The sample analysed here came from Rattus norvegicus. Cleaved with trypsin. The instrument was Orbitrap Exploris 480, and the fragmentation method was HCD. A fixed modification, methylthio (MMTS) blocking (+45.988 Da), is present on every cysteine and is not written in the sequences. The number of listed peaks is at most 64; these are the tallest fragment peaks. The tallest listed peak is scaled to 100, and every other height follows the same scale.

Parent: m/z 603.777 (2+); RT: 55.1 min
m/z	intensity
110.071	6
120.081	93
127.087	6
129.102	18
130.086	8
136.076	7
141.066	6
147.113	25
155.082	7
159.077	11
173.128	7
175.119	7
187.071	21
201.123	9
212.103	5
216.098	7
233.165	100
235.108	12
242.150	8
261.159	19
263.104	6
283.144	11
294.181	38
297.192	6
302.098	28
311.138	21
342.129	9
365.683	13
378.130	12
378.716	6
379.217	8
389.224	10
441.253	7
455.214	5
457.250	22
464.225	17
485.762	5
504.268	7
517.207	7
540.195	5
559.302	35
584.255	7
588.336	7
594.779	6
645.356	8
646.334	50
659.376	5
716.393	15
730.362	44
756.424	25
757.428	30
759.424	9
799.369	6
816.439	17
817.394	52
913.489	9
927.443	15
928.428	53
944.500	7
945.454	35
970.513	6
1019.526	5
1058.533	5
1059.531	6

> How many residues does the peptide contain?
Its length is 12 residues.

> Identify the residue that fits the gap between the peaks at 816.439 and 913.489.
The peaks are 97.050 apart, matching proline (P) with residue mass 97.053.

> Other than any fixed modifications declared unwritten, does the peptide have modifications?
Negative.

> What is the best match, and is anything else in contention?
- CSGPGLSPGMVR (high)

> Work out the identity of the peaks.
175.119 [y1], 457.250 [y9++], 485.762 [y10++], 559.302 [y5], 646.334 [y6], 759.424 [y7], 816.439 [y8], 913.489 [y9], 970.513 [y10]

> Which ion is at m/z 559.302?
m/z 559.302 corresponds to y5, i.e. the last 5 residues (PGMVR), charge 1+.